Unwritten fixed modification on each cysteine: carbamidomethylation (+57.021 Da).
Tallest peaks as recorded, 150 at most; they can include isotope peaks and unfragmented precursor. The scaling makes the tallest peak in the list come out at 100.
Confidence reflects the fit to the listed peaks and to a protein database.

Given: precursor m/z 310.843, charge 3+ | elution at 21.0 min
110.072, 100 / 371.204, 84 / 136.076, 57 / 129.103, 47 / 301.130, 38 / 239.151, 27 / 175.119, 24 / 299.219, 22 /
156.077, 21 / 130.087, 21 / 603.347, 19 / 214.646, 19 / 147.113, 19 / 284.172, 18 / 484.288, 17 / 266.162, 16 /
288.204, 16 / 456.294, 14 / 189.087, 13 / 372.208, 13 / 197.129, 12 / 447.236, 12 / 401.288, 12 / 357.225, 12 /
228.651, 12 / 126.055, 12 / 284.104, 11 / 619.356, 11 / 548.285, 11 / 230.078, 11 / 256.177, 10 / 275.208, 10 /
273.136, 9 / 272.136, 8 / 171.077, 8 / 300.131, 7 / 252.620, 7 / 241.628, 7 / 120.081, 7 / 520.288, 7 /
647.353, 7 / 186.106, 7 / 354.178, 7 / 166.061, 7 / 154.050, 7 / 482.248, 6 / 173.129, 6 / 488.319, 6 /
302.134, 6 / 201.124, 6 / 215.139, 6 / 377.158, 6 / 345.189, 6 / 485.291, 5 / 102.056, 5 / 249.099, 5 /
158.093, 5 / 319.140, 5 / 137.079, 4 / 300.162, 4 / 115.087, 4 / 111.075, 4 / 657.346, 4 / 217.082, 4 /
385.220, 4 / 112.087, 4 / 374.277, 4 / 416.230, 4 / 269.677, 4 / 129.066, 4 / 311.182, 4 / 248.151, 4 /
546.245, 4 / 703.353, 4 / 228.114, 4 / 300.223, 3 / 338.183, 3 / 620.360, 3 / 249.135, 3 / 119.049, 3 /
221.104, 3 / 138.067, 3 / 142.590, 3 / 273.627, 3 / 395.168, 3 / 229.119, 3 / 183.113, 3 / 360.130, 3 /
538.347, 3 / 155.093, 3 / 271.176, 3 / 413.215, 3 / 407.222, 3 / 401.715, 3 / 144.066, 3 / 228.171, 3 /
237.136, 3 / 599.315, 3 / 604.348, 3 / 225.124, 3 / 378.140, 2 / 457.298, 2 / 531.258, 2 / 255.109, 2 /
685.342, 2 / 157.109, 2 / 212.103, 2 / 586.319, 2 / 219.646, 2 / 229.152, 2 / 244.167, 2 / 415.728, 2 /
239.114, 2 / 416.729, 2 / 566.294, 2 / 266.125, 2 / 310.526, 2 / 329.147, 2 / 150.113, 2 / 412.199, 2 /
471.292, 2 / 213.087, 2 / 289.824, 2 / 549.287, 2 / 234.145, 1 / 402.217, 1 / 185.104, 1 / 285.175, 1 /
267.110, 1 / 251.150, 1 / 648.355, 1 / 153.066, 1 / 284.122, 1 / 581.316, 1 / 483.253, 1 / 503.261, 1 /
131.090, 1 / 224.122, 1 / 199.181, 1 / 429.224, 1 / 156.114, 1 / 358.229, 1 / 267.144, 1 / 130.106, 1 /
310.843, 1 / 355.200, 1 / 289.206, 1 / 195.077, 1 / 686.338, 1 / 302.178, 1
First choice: VRDLYHK [0.99]
Backbone bonds with an ion: 6 of 6
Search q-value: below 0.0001
Order not fixed by the main ion series: none
Interpreted peaks: y1 147.11, y2 284.17, y2++ 142.59, y3 447.24, y3++ 224.12, y6++ 416.23, b2 256.18, b3 371.20, b3++ 186.11, b4 484.29, b5 647.35, y1-H2O 129.10, y1-NH3 130.09, y2-H2O 266.16, y2-NH3 267.14, y3-H2O 429.22, y6-H2O++ 407.22, b2-NH3 239.15, b2-NH3++ 120.08, b3-NH3 354.18, a4 456.29, a5 619.36, parent+++ 310.84, internal RDL 385.22, internal RDLY 548.29, H immonium 110.07, R-NH3 immonium 112.09, Y immonium 136.08, H immonium isotope 111.08, y1-H2O isotope 130.11, y1-NH3 isotope 131.09, Y immonium isotope 137.08, y2 isotope 285.18, b3 isotope 372.21, y6++ isotope 416.73, a4 isotope 457.30, b4 isotope 485.29, internal RDLY isotope 549.29, a5 isotope 620.36, b5 isotope 648.36

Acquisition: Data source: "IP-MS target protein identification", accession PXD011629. Conditions of this sample: material: SDS-PAGE gel band of immunoprecipitate; treatment: immunoprecipitation with monoclonal antibody; extract: antibody pull-down, in-gel digest. Peptides were produced with trypsin as the protease. Precursor fragmentation: HCD.